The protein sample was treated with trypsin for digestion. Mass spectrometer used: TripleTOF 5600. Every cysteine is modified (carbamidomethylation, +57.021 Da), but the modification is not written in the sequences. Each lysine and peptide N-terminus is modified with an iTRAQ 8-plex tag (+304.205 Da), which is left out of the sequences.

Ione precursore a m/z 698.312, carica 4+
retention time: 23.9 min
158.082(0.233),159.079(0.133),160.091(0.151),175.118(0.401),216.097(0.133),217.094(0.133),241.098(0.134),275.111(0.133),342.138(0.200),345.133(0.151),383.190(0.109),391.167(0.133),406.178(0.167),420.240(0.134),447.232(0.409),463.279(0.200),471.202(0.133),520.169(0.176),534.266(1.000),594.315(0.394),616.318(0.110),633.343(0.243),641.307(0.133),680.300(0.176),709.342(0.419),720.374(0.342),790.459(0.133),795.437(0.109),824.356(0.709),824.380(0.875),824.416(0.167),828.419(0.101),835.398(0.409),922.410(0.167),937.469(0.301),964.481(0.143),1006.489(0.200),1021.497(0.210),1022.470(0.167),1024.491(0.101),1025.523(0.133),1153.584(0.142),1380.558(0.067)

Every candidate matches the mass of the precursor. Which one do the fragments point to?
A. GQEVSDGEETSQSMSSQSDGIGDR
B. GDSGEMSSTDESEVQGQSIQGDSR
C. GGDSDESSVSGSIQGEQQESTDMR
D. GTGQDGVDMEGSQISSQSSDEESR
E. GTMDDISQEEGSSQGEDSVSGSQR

(E)
Matching b and y ions: 1 for A, 1 for B, 1 for C, 2 for D and 12 for E.

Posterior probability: 0.99
Peaks accounted for: y1+ 175.118 | int. SQ 216.097 | y4+ 447.232 | b2+ 463.279 | y5+ 534.266 | b3+ 594.315 | y6+ 633.343 | b4+ 709.342 | y7+ 720.374 | b5+ 824.380 | y8+ 835.398 | b6+ 937.469 | b7-H2O+ 1006.489 | b7+ 1024.491